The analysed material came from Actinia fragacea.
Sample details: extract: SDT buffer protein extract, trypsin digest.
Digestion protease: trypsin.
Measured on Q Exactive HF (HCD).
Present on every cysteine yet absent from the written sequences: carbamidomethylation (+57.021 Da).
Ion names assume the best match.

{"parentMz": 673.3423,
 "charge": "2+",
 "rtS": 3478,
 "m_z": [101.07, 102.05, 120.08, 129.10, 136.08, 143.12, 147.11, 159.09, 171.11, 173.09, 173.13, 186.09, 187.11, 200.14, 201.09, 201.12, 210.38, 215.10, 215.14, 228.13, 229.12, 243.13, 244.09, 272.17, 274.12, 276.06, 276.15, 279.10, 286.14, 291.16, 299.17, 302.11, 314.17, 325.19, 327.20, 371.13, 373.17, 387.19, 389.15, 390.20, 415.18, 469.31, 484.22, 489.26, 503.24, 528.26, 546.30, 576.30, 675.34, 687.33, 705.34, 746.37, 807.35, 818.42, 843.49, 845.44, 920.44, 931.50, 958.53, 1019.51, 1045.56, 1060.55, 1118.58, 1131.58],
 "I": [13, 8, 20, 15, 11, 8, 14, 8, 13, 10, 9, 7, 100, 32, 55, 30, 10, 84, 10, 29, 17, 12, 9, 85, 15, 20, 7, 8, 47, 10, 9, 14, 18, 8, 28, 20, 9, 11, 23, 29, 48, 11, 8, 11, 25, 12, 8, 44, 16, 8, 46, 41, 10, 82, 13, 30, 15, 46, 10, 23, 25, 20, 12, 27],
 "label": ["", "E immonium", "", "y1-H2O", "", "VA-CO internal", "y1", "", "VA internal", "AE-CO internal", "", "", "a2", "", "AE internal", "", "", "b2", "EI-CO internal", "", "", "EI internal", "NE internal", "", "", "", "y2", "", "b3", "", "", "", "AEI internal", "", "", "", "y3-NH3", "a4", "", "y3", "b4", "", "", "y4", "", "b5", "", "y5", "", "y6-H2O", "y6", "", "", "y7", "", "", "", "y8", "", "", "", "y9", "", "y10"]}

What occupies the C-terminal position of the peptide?
Lysine, K.

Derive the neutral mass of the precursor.
1344.670 Da, where the mass equals 2 times (m/z − 1.00728).

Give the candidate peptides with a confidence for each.
DVAEIIESVNEK
Posterior probability: 0.99
Runners-up: none